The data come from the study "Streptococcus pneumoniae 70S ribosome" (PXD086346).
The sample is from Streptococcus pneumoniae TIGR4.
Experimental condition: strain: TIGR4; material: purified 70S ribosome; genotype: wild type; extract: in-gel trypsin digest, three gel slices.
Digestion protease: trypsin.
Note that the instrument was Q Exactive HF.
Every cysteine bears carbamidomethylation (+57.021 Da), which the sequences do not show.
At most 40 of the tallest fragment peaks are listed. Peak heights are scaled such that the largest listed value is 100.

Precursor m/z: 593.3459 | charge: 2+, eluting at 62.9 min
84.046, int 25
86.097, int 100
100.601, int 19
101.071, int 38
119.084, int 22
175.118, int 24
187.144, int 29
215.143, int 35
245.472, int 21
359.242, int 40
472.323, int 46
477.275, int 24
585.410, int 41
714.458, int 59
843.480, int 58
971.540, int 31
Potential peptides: {"ITQEEILALR": "secure"}
Monoisotopic mass: 1184.6765 Da | Share of listed intensity explained: 90% | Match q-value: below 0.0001 | Protein: Amino acid ABC transporter, ATP-binding protein (SP_1460, A0A0H2UQM8) | Measured neutral mass: 1184.677 Da | Order not fixed by the main ion series: I1-T2, A8-L9
Peak assignments: 86.097 is Imm-L/I, 714.458 is y6, 843.480 is y7, 472.323 is y4, 585.410 is y5, 359.242 is y3, 101.071 is Imm-Q, 215.143 is b2, 971.540 is y8, 187.144 is a2, 84.046 is Imm-E-H2O, 477.275 is y8-H2O²⁺, 175.118 is y1